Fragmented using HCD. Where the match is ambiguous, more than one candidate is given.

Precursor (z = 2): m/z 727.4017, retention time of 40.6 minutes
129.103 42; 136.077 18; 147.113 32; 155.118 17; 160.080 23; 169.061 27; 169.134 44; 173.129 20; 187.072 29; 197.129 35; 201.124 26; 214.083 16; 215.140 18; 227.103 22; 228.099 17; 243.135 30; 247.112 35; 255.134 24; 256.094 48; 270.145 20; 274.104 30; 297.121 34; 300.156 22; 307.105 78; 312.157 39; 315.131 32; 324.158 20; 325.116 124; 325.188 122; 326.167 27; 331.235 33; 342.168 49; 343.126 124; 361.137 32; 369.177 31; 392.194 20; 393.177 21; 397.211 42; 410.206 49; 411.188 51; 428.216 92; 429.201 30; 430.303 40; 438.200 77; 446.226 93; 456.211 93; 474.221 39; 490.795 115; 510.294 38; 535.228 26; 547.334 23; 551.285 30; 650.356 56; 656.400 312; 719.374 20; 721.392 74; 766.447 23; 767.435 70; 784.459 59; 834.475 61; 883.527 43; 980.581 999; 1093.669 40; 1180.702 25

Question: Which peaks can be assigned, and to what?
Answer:
980.581,y9
656.400,y6
343.126,b4-H2O
325.188,internal PVQ
490.795,y9²⁺
456.211,b5-H2O
446.226,a5
767.435,y7-NH3
784.459,y7
650.356,internal PVQPEV
256.094,b3-H2O
169.134,internal PV-CO
883.527,y8
397.211,internal PEVA
129.103,y1-H2O
430.303,y4
1093.669,y10
474.221,b5
510.294,internal PEVAL
197.129,internal PV
331.235,y3
147.113,y1
361.137,b4
274.104,b3
551.285,internal PVQPE
187.072,b2
169.061,b2-H2O
201.124,internal SL
1180.702,y11
547.334,y10²⁺
766.447,y7-H2O
227.103,internal PE
300.156,internal EVA
173.129,internal SL-CO

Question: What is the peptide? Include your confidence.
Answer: {"EGSSLPVQPEVALK": "99%"}

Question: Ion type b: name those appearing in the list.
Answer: b2, b3, b4 and b5.

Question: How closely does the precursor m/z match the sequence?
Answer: The calculated m/z equals 727.3985; accordingly, the error equals +4.4 ppm.

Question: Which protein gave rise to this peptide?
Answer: Serine/arginine repetitive matrix protein 2 (SRRM2, Q9UQ35), residues 2564 to 2577.